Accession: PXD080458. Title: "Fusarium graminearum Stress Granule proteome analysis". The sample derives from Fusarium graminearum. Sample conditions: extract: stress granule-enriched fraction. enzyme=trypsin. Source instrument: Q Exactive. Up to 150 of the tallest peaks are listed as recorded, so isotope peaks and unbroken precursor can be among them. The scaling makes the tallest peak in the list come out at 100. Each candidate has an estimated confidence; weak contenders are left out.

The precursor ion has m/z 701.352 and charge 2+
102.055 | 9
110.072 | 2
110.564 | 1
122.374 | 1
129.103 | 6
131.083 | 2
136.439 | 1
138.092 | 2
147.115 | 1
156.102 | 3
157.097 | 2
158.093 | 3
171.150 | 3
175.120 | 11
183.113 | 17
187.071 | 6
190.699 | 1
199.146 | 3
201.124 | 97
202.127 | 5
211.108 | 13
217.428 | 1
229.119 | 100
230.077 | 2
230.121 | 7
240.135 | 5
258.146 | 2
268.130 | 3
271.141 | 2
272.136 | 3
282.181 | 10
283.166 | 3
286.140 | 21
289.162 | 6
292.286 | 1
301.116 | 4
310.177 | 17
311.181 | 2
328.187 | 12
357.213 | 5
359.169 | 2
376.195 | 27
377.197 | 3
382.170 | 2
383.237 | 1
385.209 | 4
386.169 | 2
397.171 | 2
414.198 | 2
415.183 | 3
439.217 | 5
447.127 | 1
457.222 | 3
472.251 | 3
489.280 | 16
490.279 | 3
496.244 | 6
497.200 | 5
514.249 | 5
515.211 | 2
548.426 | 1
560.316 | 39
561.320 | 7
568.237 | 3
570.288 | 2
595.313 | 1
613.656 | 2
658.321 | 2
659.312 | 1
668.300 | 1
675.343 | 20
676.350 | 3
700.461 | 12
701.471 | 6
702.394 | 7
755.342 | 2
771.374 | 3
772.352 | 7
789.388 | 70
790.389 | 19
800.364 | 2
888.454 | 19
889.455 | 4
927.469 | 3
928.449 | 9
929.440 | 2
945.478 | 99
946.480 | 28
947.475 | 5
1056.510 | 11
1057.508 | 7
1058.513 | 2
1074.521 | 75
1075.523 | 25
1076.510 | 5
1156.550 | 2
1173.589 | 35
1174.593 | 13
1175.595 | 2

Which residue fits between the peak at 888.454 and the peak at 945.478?
The observed gap, 57.024, agrees with the residue mass of glycine (G), 57.021.

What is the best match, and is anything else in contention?
EVVEGVNDALSNR
How sure: 99%

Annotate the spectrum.
229.12 is b2; 945.48 is y9; 201.12 is a2; 1074.52 is y10; 789.39 is y7; 560.32 is y5; 1173.59 is y11; 946.48 is y9 M+1; 376.20 is y3; 1075.52 is y10 M+1; 286.14 is internal-VEG; 675.34 is y6; 888.45 is y8; 790.39 is y7 M+1; 310.18 is b3-H2O; 489.28 is y4; 211.11 is b2-H2O; 1174.59 is y11 M+1; 328.19 is b3; 1056.51 is y10-H2O; 175.12 is y1; 928.45 is y9-NH3; 102.06 is a1; 230.12 is b2 M+1; 772.35 is y7-NH3; 1057.51 is y10-H2O M+1; 561.32 is y5 M+1; 289.16 is y2; 129.10 is internal-GV-CO; 496.24 is b5-H2O; 187.07 is internal-EG; 202.13 is a2 M+1; 514.25 is b5; 947.48 is y9 M+2; 439.22 is b4-H2O; 889.46 is y8 M+1; 301.12 is internal-NDA; 385.21 is internal-VVEG; 171.15 is internal-VV-CO; 676.35 is y6 M+1; 771.37 is y7-H2O; 268.13 is internal-VEG-H2O; 377.20 is y3 M+1; 472.25 is y4-NH3; 272.14 is y2-NH3; 927.47 is y9-H2O; 490.28 is y4 M+1; 199.15 is internal-VV; 158.09 is y1-NH3; 658.32 is y6-NH3; 157.10 is internal-GV; 230.08 is internal-ND; 1175.60 is y11 M+2; 414.20 is internal-NDAL; 271.14 is internal-GVN; 1058.51 is y10-H2O M+2; 359.17 is y3-NH3; 311.18 is b3-H2O M+1; 386.17 is internal-GVND; 595.31 is b6-H2O

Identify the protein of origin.
Chorismate synthase protein (MDCFG202_LOCUS518521, A0A9N8RP57, Gibberella zeae), residues 314 to 326; it is shared, with other genes numbering 1.

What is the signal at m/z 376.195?
m/z 376.195, ion y3, the last 3 residues (SNR), charge 1+.